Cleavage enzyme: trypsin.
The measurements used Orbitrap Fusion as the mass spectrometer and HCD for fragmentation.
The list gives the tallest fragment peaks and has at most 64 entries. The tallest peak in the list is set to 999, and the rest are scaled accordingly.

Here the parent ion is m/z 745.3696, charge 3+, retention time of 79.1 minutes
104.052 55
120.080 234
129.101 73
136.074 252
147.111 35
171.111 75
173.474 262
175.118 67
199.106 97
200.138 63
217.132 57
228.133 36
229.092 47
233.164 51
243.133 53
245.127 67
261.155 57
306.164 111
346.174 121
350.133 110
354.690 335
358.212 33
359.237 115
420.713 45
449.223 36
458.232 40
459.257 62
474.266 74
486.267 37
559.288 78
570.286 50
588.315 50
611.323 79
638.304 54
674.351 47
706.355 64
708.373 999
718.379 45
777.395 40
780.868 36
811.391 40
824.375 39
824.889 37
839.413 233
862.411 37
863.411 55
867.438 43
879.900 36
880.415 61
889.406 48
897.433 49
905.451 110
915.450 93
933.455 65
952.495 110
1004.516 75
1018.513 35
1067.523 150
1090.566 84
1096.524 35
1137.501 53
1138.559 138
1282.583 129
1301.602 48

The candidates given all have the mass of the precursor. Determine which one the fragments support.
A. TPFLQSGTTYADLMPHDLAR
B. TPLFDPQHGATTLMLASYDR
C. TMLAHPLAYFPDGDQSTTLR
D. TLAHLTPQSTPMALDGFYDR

The answer is A, TPFLQSGTTYADLMPHDLAR. Number of matched b and y ions: 19 for A, 4 for B, 2 for C and 1 for D.

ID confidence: almost certain, 99%
Marked peaks: 175.118: y1; 359.237: y3; 474.266: y4; 611.323: y5; 306.164: y5²⁺; 708.373: y6; 354.690: y6²⁺; 839.413: y7; 952.495: y8; 1067.523: y9; 1138.559: y10; 780.868: y14²⁺; 199.106: b2; 346.174: b3; 459.257: b4; 674.351: b6; 933.455: b9; 1096.524: b10; 1282.583: b12; 879.900: y16-NH3²⁺; 570.286: b5-NH3; 915.450: b9-H2O; 171.111: a2; 217.132: int. PF-CO; 245.127: int. PF; 350.133: int. YAD; 358.212: int. PFL; 486.267: int. PFLQ; 104.052: immonium M; 120.080: immonium F; 136.074: immonium Y